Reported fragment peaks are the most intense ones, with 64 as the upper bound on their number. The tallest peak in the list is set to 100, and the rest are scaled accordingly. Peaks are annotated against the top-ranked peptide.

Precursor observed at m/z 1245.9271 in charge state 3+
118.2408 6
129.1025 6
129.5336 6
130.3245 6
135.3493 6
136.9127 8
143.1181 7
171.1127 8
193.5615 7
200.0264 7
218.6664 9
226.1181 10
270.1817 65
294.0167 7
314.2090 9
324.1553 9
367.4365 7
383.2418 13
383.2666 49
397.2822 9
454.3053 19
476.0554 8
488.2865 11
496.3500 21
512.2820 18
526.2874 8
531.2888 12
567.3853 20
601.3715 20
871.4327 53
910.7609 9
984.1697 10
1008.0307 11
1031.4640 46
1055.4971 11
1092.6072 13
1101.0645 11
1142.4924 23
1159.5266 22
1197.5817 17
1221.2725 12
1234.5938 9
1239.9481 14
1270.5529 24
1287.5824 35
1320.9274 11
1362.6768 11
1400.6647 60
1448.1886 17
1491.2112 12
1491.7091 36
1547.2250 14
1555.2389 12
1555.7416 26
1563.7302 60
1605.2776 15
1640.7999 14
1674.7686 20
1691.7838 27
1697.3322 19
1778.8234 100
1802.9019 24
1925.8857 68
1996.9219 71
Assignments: -
Proposed sequence: unassigned
Neutral mass: 3734.759 Da

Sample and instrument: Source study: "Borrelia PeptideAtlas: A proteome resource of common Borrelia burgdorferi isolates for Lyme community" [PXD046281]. The sample was sourced from Borreliella burgdorferi. Experimental condition: run type: fraction series; strain: B31-5A4; extract: total proteome, high pH reversed-phase fractionation; fraction: fraction 14.